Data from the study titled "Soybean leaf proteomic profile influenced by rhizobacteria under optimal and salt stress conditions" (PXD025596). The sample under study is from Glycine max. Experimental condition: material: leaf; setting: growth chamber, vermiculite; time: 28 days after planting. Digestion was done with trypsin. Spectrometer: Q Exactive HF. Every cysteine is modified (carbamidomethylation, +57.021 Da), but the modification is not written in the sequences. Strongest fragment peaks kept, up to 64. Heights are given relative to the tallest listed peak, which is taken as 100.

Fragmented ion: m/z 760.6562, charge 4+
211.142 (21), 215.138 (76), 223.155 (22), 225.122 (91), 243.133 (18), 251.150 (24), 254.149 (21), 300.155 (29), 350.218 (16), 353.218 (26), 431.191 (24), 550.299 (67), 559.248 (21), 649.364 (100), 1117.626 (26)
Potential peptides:
1) HIVEAVPGFEQAIQGYAIHVLSLTYQR, possible, 60%
Peak labels:
211.142 21 ?
215.138 76 ?
223.155 22 a2
225.122 91 ?
243.133 18 ?
251.150 24 b2
254.149 21 VPG internal
300.155 29 VEA internal
350.218 16 b3
353.218 26 ?
431.191 24 PGFE internal
550.299 67 b5
559.248 21 PGFEQ internal
649.364 100 b6
1117.626 26 ?